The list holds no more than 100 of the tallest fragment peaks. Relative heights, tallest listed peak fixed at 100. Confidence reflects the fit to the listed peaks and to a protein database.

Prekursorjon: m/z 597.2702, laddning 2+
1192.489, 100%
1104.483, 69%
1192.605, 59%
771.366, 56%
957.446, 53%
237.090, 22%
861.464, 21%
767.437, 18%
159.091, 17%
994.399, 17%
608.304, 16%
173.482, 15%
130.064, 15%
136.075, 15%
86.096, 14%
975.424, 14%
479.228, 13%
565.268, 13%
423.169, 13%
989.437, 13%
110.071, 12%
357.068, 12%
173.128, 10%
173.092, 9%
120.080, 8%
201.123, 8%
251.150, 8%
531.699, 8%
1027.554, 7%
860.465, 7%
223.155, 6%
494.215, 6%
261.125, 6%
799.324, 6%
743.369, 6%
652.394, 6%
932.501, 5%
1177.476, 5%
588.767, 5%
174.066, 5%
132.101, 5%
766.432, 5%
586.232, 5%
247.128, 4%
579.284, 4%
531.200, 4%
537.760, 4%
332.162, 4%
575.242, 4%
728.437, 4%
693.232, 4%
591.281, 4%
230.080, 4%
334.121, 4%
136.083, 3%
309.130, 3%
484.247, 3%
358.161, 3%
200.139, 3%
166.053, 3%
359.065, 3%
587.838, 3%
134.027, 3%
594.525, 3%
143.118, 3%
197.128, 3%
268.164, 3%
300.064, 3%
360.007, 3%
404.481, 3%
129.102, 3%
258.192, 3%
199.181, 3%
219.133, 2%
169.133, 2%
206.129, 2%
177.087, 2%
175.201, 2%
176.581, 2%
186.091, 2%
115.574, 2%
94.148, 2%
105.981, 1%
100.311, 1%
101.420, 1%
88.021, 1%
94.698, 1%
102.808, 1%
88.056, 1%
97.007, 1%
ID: HLEDLYWM(+15.99)A
ID confidence: 99%
Lower-ranked matches: none in contention
Modified residues: oxidation on M8
Theoretical neutral mass: 1192.5223 Da
Error: +3.0 ppm
Bonds covered: 5 of 8
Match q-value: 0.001
Protein: Transcription factor MafB (MAFB, Q9Y5Q3)
Position in protein: 81-89
Protein's organism: Homo sapiens
Neutral mass: 1192.526 Da
Order not fixed by the main ion series: H1-L2, E3-L5
Peak assignments: 237.090 is y2; 423.169 is y3; 586.232 is y4; 251.150 is b2; 608.304 is b5; 771.366 is b6; 957.446 is b7; 479.228 is b7++; 1104.483 is b8; 173.092 is y2-CH4SO; 223.155 is a2; 743.369 is a6; 565.268 is p-CH4SO++; 358.161 is LED internal; 86.096 is L/I immonium; 110.071 is H immonium; 136.075 is Y immonium; 159.091 is W immonium

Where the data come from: Species: Homo sapiens. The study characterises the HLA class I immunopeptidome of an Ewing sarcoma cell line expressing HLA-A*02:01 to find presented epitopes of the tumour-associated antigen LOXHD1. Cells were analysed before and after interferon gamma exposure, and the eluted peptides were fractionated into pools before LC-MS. Experimental condition: run type: fraction series; strain: SK-N-MC expressing HLA-A*02:01; material: cells; health: Ewing sarcoma; treatment: untreated; extract: HLA class I peptides (bb7.2 immunoprecipitation); fraction: 2. The peptides went into the measurement without being digested by a protease. These spectra were measured on Orbitrap Fusion.